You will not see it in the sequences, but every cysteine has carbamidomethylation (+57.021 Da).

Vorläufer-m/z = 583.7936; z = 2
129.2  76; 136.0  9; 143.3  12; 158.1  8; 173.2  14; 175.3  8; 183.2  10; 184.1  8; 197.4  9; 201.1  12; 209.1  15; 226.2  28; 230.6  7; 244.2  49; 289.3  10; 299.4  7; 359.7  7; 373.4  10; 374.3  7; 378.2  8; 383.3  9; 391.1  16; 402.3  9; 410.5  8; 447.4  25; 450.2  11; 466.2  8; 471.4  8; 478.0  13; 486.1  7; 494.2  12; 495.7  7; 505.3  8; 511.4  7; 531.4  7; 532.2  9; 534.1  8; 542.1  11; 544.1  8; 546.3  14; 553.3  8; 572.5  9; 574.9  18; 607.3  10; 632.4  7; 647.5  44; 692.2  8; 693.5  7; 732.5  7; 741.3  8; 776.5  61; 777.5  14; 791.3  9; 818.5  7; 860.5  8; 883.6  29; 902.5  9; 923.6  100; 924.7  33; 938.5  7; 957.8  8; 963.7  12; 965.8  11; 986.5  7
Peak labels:
175.3	y1
289.3	y3
447.4	y5
546.3	y6
647.5	y7
776.5	y8
923.6	y9
244.2	b2
391.1	b3
791.3	b7
158.1	y1-17
226.2	b2-18
373.4	b3-18
860.5	b8-18
574.9	parent-18(2+)
777.5	y8+i
924.7	y9+i
Suggested sequence: DKFETVASGGR
Estimated confidence: secure, 99%
Matched intensity: 47%
Bond coverage: 8 of 10
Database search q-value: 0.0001
Protein: Lon protease (lon, Q9RXG4)
Protein positions: 135-145
Order not fixed by the main ion series: D1-K2

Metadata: Enzymatic digestion was performed using trypsin. Fragment ions were generated by HCD. Fragment tolerance: 0.5 m/z.